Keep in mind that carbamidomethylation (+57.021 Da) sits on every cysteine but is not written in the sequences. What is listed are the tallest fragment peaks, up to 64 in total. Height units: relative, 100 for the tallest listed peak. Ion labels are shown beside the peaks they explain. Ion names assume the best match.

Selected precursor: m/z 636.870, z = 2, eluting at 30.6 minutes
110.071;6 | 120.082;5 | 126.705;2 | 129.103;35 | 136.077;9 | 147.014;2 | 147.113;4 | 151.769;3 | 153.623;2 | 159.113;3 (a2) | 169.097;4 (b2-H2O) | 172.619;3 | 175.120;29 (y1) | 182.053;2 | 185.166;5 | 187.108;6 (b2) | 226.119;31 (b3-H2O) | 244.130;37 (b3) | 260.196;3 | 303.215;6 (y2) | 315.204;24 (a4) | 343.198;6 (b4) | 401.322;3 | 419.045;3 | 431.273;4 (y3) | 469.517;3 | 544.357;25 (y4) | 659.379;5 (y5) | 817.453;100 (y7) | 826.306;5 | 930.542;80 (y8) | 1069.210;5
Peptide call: VSGVLGTDIQKR (0.99)
PTMs: none | Elemental formula: C54H97N17O18 | Intensity explained: 78% | Cleavages seen: 9 of 11 | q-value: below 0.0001 | Source protein: ABC transporter permease (FUT82_05585, A0A0B7H1P9) | Observed mass: 1271.725 Da

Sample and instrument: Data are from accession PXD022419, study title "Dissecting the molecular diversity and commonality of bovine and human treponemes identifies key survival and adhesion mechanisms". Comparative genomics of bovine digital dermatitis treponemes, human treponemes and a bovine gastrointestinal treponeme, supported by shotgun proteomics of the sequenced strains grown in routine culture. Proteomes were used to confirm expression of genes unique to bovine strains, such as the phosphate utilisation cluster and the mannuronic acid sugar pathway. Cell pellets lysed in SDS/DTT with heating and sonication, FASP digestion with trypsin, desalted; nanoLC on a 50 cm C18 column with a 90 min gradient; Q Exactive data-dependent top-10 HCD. The sample: material: cell pellet. Digestion enzyme: trypsin. The instrument was Q Exactive.